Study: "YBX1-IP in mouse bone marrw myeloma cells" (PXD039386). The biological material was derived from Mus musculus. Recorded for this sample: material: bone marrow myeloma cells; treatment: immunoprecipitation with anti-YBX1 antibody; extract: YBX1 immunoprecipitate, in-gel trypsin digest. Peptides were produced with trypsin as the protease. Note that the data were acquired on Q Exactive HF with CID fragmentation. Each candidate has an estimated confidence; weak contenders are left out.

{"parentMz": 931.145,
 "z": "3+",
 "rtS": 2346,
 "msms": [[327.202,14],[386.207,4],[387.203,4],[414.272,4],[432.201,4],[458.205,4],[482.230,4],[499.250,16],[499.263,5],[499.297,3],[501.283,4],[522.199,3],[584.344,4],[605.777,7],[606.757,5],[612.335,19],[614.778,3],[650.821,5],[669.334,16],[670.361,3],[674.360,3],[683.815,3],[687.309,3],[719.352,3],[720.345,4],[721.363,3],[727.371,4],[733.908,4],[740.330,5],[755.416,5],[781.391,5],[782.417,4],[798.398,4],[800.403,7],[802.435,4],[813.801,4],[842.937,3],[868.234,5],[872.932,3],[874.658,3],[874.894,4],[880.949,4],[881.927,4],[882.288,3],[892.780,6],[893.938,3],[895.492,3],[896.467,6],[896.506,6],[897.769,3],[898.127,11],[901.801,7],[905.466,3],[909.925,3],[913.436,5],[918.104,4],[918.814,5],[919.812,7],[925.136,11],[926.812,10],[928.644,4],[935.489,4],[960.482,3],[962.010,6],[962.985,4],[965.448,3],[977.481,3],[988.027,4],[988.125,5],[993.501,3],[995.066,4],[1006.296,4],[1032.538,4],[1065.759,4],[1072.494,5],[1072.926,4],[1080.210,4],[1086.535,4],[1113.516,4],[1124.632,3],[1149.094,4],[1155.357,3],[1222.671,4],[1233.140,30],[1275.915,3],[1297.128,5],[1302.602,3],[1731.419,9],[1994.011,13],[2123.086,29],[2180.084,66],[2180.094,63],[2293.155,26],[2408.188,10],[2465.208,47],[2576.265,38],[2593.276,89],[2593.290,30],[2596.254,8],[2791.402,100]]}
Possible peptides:
1. VVQGDIGEANEDVTQIVEILH[Carbamidomethyl]SGPSK (35%)
2. something else (65%)
Neutral mass: 2790.413 Da
Ion assignments: precursor at 2791.402, y24 at 2593.276, y20 at 2180.084, y23 at 2465.208, y24-NH3 at 2576.265, b20 at 2123.086, y21 at 2293.155, b6 at 612.335, b5 at 499.250, y6 at 669.334, b3 at 327.202, y18 at 1994.011, precursor-H2O^3+ at 925.136, y22 at 2408.188, y16-NH3^2+ at 896.467, y24^2+ at 1297.128, b8 at 798.398, y7 at 782.417, b5-NH3 at 482.230, a6 at 584.344, y12-NH3^2+ at 674.360, y8 at 895.492